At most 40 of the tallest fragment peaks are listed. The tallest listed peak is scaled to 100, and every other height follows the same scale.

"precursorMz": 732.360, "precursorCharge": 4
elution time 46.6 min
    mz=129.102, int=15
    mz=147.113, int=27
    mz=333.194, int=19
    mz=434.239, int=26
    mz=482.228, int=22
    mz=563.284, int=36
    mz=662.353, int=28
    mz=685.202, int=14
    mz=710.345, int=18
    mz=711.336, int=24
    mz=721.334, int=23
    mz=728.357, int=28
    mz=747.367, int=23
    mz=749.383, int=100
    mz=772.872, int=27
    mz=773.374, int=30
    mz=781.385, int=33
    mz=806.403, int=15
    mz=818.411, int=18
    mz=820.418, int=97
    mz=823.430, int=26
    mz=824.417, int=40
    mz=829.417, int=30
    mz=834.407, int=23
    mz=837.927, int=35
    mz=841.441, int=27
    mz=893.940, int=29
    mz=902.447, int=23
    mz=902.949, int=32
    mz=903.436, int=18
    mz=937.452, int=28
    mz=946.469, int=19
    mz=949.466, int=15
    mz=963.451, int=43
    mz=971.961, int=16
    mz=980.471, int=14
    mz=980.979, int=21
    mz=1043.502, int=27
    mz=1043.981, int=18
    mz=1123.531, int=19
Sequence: QKDNLELPSAEHQAIESSQ(deam)ASVETWK (80%) or QKDNLELPSAEHQAIESSQASVETWK with an M+1 precursor (20%)
Precursor neutral mass: 2925.411 Da
Annotation for the first candidate: y1-H2O (129.102) | y1 (147.113) | y2 (333.194) | y3 (434.239) | y4 (563.284) | y5 (662.353) | b6-H2O (710.345) | b6-NH3 (711.336) | b6 (728.357) | y6 (749.383) | b14-NH3 2+ (772.872) | b14-NH3 2+ M+1 (773.374) | b14 2+ (781.385) | y7 (820.418) | b7-H2O (823.430) | b7-NH3 (824.417) | b15-NH3 2+ (829.417) | b15 2+ (837.927) | b7 (841.441) | b16-NH3 2+ (893.940) | b16 2+ (902.447) | b16 2+ M+1 (902.949) | b17-NH3 2+ (937.452) | y8 (949.466) | b18-H2O 2+ (980.471) | b18-NH3 2+ (980.979) | y19 2+ (1043.502) | y10 (1123.531)

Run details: Organism of origin: Homo sapiens. Digestion of the proteins employed trypsin. Which fragmentation method? HCD.